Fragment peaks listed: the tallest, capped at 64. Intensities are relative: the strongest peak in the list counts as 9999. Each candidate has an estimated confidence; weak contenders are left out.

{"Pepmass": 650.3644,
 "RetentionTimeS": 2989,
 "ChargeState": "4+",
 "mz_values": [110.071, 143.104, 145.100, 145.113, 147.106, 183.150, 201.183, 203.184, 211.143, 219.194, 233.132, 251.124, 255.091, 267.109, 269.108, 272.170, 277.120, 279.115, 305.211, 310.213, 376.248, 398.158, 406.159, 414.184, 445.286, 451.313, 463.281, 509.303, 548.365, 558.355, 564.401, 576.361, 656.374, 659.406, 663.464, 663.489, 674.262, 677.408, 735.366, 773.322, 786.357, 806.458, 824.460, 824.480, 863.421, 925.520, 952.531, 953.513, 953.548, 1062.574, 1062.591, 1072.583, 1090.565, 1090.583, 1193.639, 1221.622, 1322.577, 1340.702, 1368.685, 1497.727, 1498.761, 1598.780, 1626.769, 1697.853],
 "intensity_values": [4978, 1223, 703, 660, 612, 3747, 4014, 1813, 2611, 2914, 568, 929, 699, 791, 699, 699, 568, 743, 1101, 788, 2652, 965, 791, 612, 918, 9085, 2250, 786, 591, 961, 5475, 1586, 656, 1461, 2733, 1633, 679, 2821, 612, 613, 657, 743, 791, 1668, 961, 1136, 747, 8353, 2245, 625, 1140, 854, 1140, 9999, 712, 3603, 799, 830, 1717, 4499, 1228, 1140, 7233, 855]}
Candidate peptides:
- [iTRAQ8plex]-ASITFEHMFEEVPIVIK[iTRAQ8plex] (0.99)
Molecular formula: C107[13C]14H192N26[15N]2O32S
Calculated monoisotopic mass: 2597.4389 Da
Error: -4.0 ppm
Backbone bonds with an ion: 15 of 16
Source protein: Eukaryotic translation initiation factor 3 subunit H (Eif3h, Q91WK2)
Species: Mus musculus
Neutral mass: 2597.428 Da
What each peak is:
110.071  imm(H)
211.143  PI internal
267.109  EH internal
269.108  HM internal
279.115  MF internal
305.211  whole tag
310.213  VPI internal
376.248  b1
406.159  FEE internal
451.313  y1
463.281  b2
548.365  a3
558.355  b3-H2O
564.401  y2
576.361  b3
659.406  b4-H2O
663.464  y3
677.408  b4
806.458  b5-H2O
824.480  b5
863.421  b12++
925.520  a6
953.513  b6
1072.583  b7-H2O
1090.583  b7
1221.622  b8
1368.685  b9
1497.727  b10
1598.780  a11
1626.769  b11

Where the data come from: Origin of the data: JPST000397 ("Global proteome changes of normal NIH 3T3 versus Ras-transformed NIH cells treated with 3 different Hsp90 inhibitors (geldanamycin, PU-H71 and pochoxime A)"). The sample originates from Mus musculus. Recorded for this sample: material: cultured fibroblast cells; time: 24 h treatment; medium: DMEM with 10% fetal bovine serum; mixed in run: normal NIH-3T3 and Ras-transformed NIH-3T3 cells treated with vehicle (DMSO), geldanamycin, PU-H71 or pochoxime A. Proteolysis: trypsin. Acquired on TripleTOF 5600.